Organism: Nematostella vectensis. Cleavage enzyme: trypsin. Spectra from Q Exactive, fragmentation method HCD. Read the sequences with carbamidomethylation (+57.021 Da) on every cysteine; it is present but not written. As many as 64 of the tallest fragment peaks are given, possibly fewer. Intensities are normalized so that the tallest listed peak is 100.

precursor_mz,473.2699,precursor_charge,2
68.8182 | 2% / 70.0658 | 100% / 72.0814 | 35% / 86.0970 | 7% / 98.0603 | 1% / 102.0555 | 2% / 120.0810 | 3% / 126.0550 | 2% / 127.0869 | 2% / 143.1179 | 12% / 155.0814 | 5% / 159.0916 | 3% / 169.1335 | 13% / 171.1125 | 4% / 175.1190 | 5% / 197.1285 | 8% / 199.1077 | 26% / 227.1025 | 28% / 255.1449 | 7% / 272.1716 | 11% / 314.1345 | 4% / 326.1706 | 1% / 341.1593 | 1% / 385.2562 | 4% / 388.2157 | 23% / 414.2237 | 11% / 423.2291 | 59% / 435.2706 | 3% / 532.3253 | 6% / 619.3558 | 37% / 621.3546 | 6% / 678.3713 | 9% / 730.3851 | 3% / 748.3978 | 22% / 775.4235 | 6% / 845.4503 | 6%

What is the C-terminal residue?
R (arginine).

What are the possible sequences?
AVPGWFIR (very strong)

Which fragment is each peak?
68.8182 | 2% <n/a> / 70.0658 | 100% <immonium P> / 72.0814 | 35% <immonium V> / 86.0970 | 7% <immonium L/I> / 98.0603 | 1% <n/a> / 102.0555 | 2% <n/a> / 120.0810 | 3% <immonium F> / 126.0550 | 2% <n/a> / 127.0869 | 2% <int. PG-CO> / 143.1179 | 12% <a2> / 155.0814 | 5% <int. PG> / 159.0916 | 3% <immonium W> / 169.1335 | 13% <int. VP-CO> / 171.1125 | 4% <b2> / 175.1190 | 5% <y1> / 197.1285 | 8% <int. VP> / 199.1077 | 26% <n/a> / 227.1025 | 28% <n/a> / 255.1449 | 7% <n/a> / 272.1716 | 11% <n/a> / 314.1345 | 4% <n/a> / 326.1706 | 1% <n/a> / 341.1593 | 1% <int. PGW> / 385.2562 | 4% <n/a> / 388.2157 | 23% <y6++> / 414.2237 | 11% <n/a> / 423.2291 | 59% <n/a> / 435.2706 | 3% <y3> / 532.3253 | 6% <n/a> / 619.3558 | 37% <n/a> / 621.3546 | 6% <y4> / 678.3713 | 9% <y5> / 730.3851 | 3% <n/a> / 748.3978 | 22% <n/a> / 775.4235 | 6% <y6> / 845.4503 | 6% <n/a>

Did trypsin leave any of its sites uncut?
There are none.

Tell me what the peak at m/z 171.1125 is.
m/z 171.1125 is assigned as b2, that is, the first 2 residues (AV), charge 1+.

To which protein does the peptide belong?
Isoleucine--tRNA ligase, cytoplasmic (NEMVEDRAFT_v1g168885, A7SCA3), residues 399 to 406.